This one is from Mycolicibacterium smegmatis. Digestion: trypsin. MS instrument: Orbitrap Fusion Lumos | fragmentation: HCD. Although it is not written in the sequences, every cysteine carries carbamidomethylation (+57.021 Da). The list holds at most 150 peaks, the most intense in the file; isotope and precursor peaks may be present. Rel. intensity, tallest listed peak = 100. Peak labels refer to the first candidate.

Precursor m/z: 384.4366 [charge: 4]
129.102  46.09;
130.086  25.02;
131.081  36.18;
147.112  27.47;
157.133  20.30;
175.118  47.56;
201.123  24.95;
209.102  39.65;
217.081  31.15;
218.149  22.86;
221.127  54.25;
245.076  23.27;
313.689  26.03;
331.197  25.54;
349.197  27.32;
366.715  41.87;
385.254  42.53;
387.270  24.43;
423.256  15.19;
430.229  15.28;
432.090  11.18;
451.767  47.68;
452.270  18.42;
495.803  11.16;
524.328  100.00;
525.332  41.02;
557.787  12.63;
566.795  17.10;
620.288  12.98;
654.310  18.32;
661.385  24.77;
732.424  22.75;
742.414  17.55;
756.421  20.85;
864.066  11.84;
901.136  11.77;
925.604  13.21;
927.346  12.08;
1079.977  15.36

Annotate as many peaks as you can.
175.118 is y1, 387.270 is y3, 524.328 is y4, 661.385 is y5, 331.197 is y5²⁺, 732.424 is y6, 366.715 is y6²⁺, 423.256 is y7²⁺, 451.767 is y8²⁺, 566.795 is y10²⁺, 245.076 is b2, 557.787 is y10-H2O²⁺, 217.081 is a2, 209.102 is internal AH, 452.270 is y8²⁺ 13C, 525.332 is y4 13C

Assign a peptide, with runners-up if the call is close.
DESADDGIAHHLVR (confident, 99%)

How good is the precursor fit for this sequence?
Against the calculated m/z of 384.4366, the error is +0.1 ppm.

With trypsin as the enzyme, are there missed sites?
No missed sites.

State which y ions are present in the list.
y1, y3, y4, y5, y6, y7, y8 and y10.